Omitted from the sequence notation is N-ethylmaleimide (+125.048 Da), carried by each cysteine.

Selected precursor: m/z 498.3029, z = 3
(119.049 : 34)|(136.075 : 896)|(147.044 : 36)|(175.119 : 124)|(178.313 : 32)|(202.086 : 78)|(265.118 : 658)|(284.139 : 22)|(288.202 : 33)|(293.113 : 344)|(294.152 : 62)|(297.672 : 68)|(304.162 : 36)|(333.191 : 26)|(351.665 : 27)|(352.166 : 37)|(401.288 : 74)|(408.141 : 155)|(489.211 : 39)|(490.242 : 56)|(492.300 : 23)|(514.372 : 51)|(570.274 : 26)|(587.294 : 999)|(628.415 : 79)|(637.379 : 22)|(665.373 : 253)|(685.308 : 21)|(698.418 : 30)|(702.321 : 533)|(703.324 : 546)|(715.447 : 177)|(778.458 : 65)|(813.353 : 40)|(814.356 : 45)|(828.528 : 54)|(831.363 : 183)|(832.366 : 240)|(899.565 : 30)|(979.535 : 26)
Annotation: 175.119 (y1+ +R); 288.202 (y2+ +L); 401.288 (y3+ +I); 514.372 (y4+ +L); 628.415 (y5+ +N); 715.447 (y6+ +S); 828.528 (y7+ +L); 899.565 (y8+ +A); 297.672 (b6++); 665.373 (b7+ +A); 333.191 (b7++); 778.458 (b8+ +L); 979.535 (b10+ +SN); 698.418 (y6-NH3+); 637.379 (a7+); 492.300 (p-H2O+++)
Call: RPTAAPALSNLILR
Probability: 0.99
Lower-ranked matches: nothing close
Mods: none; Formula: C66H117N21O18; Theoretical neutral mass: 1491.8885 Da; Error: -1.1 ppm; Matched intensity: 18%; Bond coverage: 8 of 13; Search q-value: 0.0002; Protein: BY PROTMAP: gi|472587499|gb|EMS24995.1| mitochondrial protein [Rhodosporidium toruloides NP11] gi|647398548|emb|CDR42565.1| RHTO0S07e01288g1_1 [Rhodosporidium toruloides] (FGENESH: predicted gene_12.51, A0A0K3CNI4); Protein positions: 117-130; Organism: Rhodotorula toruloides; Neutral mass: 1491.887 Da; Order not fixed by the main ion series: R1-P6

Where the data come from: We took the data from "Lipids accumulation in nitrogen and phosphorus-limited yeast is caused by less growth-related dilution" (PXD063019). Species listed for the study: Yarrowia lipolytica and Rhodotorula toruloides. The sample: strain: IFO0880; material: cells; method: label-free data-dependent acquisition, Orbitrap Fusion Lumos. The sample was digested using trypsin. Fragmentation: HCD.